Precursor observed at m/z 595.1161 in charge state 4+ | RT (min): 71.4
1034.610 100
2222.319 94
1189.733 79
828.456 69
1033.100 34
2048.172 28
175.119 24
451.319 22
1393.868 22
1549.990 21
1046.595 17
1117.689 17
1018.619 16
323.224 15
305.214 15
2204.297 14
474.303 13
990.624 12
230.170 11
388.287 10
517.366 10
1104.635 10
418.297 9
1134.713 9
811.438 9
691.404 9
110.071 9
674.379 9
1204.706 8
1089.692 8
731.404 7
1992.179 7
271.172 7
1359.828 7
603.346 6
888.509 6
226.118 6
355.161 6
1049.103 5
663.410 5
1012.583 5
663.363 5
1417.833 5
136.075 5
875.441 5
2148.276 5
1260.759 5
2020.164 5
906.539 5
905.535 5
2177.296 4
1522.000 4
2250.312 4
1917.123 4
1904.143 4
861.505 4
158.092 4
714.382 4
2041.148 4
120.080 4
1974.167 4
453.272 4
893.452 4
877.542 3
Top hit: [+304.2071]-RTEITIVK[+304.2071]PQESVLR
Posterior probability: 0.99
Alternative assignments: none close
Modified residues: a TMTpro tag on the N-terminus and a TMTpro tag on K8
Precursor error: +0.1 ppm
Share of listed intensity explained: 33%
Bonds covered: 10 of 14
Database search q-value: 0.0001
Protein match: Septin-9 (Septin9, Q80UG5)
Protein positions: 150-164
Taxon: Mus musculus
Measured neutral mass: 2376.435 Da
Order not fixed by the main ion series: T2-E3, I4-T5, S12-L14
Annotation: 175.119 y1, 474.303 y4, 603.346 y5, 731.404 y6, 828.456 y7, 1260.759 y8, 1359.828 y9, 1917.123 y14, 691.404 b3, 905.535 b5, 453.272 b5^2, 1018.619 b6, 1117.689 b7, 1549.990 b8, 1904.143 b11, 158.092 y1-NH3, 714.382 y6-NH3, 674.379 b3-NH3, 888.509 b5-NH3, 663.410 a3, 877.542 a5, 990.624 a6, 1089.692 a7, 1522.000 a8, 355.161 int. PQE, 305.214 cleaved tag, 906.539 b5 M+1

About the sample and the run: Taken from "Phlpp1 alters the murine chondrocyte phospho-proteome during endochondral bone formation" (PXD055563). Sample source (organism): Mus musculus. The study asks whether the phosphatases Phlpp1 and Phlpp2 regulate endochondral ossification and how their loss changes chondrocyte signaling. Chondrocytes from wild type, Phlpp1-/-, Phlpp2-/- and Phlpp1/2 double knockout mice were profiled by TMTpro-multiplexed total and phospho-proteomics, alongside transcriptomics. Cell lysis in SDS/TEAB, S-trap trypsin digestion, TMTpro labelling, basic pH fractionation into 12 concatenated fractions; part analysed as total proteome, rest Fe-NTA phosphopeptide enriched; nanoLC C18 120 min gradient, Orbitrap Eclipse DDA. Sample details: material: chondrocytes; extract: total protein (unenriched); fraction: 11. Digest: trypsin.